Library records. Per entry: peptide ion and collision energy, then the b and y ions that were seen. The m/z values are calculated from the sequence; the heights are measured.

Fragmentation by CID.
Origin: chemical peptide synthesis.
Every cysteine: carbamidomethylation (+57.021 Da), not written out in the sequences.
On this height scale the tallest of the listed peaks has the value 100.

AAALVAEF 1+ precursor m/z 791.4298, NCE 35
mass=626.351 | relInt=100.0 | annotation=b7+
mass=426.271 | relInt=21.0 | annotation=b5+
mass=497.308 | relInt=20.0 | annotation=b6+
mass=578.318 | relInt=13.0 | annotation=y5+
mass=720.393 | relInt=8.0 | annotation=y7+
mass=465.234 | relInt=6.0 | annotation=y4+
mass=649.356 | relInt=6.0 | annotation=y6+
mass=327.203 | relInt=5.0 | annotation=b4+
mass=295.129 | relInt=3.0 | annotation=y2+

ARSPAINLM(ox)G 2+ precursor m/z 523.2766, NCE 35
mass=485.761 | relInt=100.0 | annotation=b9++
mass=596.352 | relInt=47.0 | annotation=b6+
mass=450.202 | relInt=40.0 | annotation=y4+
mass=823.478 | relInt=33.0 | annotation=b8+
mass=223.075 | relInt=20.0 | annotation=y2+
mass=710.394 | relInt=19.0 | annotation=b7+
mass=336.159 | relInt=16.0 | annotation=y3+
mass=412.230 | relInt=14.0 | annotation=b4+
mass=483.267 | relInt=12.0 | annotation=b5+
mass=315.178 | relInt=7.0 | annotation=b3+
mass=563.286 | relInt=7.0 | annotation=y5+
mass=731.376 | relInt=7.0 | annotation=y7+
mass=228.146 | relInt=4.0 | annotation=b2+
mass=818.408 | relInt=4.0 | annotation=y8+
mass=487.758 | relInt=2.0 | annotation=y9++
mass=355.701 | relInt=1.0 | annotation=b7++

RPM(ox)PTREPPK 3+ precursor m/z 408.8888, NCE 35
mass=442.724 | relInt=100.0 | annotation=b7++
mass=491.250 | relInt=79.1 | annotation=b8++
mass=341.218 | relInt=46.5 | annotation=y3+
mass=378.203 | relInt=18.6 | annotation=b6++
mass=254.161 | relInt=9.3 | annotation=b2+
mass=534.779 | relInt=9.3 | annotation=y9++
mass=539.777 | relInt=9.3 | annotation=b9++
mass=401.197 | relInt=7.0 | annotation=b3+
mass=201.102 | relInt=4.7 | annotation=b3++
mass=244.166 | relInt=4.7 | annotation=y2+
mass=498.249 | relInt=4.7 | annotation=b4+
mass=364.208 | relInt=2.3 | annotation=y6++
mass=486.253 | relInt=2.3 | annotation=y8++

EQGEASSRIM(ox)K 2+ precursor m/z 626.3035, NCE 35
mass=553.251 | relInt=100.0 | annotation=b10++
mass=737.397 | relInt=100.0 | annotation=y6+
mass=808.435 | relInt=100.0 | annotation=y7+
mass=994.499 | relInt=100.0 | annotation=y9+
mass=561.782 | relInt=80.0 | annotation=y10++
mass=497.753 | relInt=60.0 | annotation=y9++
mass=1105.494 | relInt=60.0 | annotation=b10+
mass=258.108 | relInt=40.0 | annotation=b2+
mass=563.333 | relInt=40.0 | annotation=y4+
mass=602.242 | relInt=20.0 | annotation=b6+
mass=650.365 | relInt=20.0 | annotation=y5+

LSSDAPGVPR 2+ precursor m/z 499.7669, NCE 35
mass=525.314 | relInt=100.0 | annotation=y5+
mass=272.172 | relInt=40.0 | annotation=y2+
mass=474.219 | relInt=39.0 | annotation=b5+
mass=798.410 | relInt=36.0 | annotation=y8+
mass=443.225 | relInt=30.0 | annotation=y9++
mass=727.362 | relInt=19.0 | annotation=b8+
mass=263.161 | relInt=17.0 | annotation=y5++
mass=596.352 | relInt=15.0 | annotation=y6+
mass=201.123 | relInt=13.0 | annotation=b2+
mass=403.182 | relInt=10.0 | annotation=b4+
mass=711.378 | relInt=10.0 | annotation=y7+
mass=428.262 | relInt=7.0 | annotation=y4+
mass=288.155 | relInt=6.0 | annotation=b3+
mass=399.709 | relInt=6.0 | annotation=y8++
mass=885.442 | relInt=6.0 | annotation=y9+
mass=371.240 | relInt=5.0 | annotation=y3+
mass=628.294 | relInt=3.0 | annotation=b7+
mass=175.119 | relInt=2.0 | annotation=y1+
mass=298.679 | relInt=2.0 | annotation=y6++
mass=356.193 | relInt=2.0 | annotation=y7++
mass=571.272 | relInt=1.0 | annotation=b6+